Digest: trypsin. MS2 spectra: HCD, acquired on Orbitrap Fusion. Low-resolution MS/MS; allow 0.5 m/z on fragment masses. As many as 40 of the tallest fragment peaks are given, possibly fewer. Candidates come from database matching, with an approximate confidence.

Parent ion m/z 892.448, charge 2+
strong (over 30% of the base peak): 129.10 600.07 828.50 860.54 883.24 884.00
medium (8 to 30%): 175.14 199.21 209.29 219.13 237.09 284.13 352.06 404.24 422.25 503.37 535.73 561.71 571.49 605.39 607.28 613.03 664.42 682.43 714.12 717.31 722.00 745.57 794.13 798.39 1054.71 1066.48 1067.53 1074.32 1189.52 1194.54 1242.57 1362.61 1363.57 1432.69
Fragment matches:
422.25  y3 +QFK
798.39  y6 +NFD
1067.53  y8 +RL
1432.69  y11 +HLD
237.09  b2 +HV
352.06  b3 +D
717.31  b6 +HLD
1362.61  b11
129.10  y1-H2O
404.24  y3-H2O
219.13  b2-H2O
883.24  p-H2O++
1363.57  b11 13C
Candidate: HVDHLDRLNFDQFK
Confidence: good, 90%
Next best: none in contention
Modifications: none; Elemental formula: C80H118N24O23; Matched intensity: 29%; Bonds covered: 5 of 13; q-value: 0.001; Precursor neutral mass: 1782.881 Da; Order not fixed by the main ion series: H1-V2, H4-D6, R7-L8, N9-D11, Q12-K14